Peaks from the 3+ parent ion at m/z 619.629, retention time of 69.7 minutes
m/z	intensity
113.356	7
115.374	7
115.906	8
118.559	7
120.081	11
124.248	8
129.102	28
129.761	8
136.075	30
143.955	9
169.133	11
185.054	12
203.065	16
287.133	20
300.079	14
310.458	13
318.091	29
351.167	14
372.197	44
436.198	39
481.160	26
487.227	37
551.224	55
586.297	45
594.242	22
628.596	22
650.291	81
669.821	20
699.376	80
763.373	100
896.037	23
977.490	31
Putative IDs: {"DSDYITGQTIIVDGGM(+15.99)R": 0.99}
Molecular formula: C77H125N21O30S
Explained intensity: 77%
Bond coverage: 9 of 16
Source protein: Diacetyl reductase [(S)-acetoin forming] (butA, P66775)
Location: 240-256
Taxon: Staphylococcus aureus
Order not shown by the fragments: D1-S2, T6-Q8, T9-I10, G14-R17
Assigned peaks:
136.08  imm. Y
185.05  b2-H2O
203.07  b2
287.13  TGQ internal
300.08  b3-H2O
318.09  b3
372.20  y4-CH4SO
436.20  y4
481.16  b4
487.23  y5-CH4SO
551.22  y5
586.30  y6-CH4SO
594.24  b5
650.29  y6
699.38  y7-CH4SO
763.37  y7
977.49  y9

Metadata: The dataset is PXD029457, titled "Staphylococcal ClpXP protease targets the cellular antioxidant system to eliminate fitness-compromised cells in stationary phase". This one is from Staphylococcus aureus. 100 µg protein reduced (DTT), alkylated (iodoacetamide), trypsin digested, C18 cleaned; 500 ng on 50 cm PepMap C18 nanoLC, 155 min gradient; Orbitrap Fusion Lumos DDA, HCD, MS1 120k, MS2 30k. Peptides were generated by digestion with trypsin. Data acquired on Orbitrap Fusion Lumos.